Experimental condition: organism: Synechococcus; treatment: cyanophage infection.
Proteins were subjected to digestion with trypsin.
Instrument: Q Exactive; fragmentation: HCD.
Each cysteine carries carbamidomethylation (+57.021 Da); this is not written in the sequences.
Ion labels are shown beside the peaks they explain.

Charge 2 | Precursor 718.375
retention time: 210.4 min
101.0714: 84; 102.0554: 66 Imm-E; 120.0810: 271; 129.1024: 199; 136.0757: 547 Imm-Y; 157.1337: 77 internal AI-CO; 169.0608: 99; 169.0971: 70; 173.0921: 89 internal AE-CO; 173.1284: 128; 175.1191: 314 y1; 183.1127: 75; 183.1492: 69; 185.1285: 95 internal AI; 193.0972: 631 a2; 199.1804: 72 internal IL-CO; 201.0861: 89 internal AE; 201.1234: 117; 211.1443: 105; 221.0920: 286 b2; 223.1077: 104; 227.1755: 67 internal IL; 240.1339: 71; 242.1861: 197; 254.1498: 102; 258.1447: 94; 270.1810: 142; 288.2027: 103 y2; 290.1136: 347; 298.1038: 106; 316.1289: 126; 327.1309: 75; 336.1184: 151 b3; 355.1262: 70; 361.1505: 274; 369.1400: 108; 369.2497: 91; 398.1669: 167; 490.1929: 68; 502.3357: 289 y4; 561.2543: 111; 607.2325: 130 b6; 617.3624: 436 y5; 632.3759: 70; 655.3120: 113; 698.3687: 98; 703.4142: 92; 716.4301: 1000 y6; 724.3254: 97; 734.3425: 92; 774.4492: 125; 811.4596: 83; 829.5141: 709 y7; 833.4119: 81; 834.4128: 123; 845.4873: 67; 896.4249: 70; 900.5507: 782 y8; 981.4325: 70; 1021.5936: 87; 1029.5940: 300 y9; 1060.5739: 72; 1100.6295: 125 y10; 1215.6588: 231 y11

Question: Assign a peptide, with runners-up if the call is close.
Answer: GYS[+27.9949]AEAIVDTILR (90%)

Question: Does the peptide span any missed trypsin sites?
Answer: Zero missed sites.

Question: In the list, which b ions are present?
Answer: b2, b3 and b6.